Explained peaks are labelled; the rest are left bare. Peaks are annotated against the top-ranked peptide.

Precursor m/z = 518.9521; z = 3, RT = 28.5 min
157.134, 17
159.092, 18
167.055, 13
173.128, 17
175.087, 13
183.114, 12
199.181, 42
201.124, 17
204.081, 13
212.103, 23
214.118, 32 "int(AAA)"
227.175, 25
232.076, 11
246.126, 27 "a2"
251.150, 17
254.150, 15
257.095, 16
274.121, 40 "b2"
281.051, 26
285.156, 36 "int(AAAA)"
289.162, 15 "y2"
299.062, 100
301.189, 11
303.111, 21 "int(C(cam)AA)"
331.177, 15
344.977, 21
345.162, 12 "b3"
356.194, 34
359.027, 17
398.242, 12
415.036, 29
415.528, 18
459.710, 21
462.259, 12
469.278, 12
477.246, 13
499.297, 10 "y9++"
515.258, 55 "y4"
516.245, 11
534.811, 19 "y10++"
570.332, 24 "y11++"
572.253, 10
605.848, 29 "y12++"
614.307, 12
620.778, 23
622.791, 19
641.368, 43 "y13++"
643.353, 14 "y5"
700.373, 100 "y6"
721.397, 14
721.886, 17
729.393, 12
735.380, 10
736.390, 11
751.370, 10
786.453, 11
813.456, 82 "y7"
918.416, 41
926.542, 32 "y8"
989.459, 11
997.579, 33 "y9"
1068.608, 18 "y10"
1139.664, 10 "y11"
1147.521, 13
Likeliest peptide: LC(cam)AAAAAILGKPENR (prob. 0.99)
Formula: C66H115N21O20S; Species: Equus caballus; Precursor neutral mass: 1553.834 Da; Order not shown by the fragments: L1-C2, P12-E13, N14-R15

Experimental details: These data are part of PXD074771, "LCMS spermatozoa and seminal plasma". The sample material stems from Equus caballus. Ejaculates separated into seminal plasma and sperm pellet; proteins digested and analysed by Vanquish nanoLC with Orbitrap Exploris 240 in DDA mode; Sequest HT search against horse UniProt proteome, 1% FDR. The sample: material: seminal plasma. Digestion: trypsin. Fragmentation was carried out by HCD.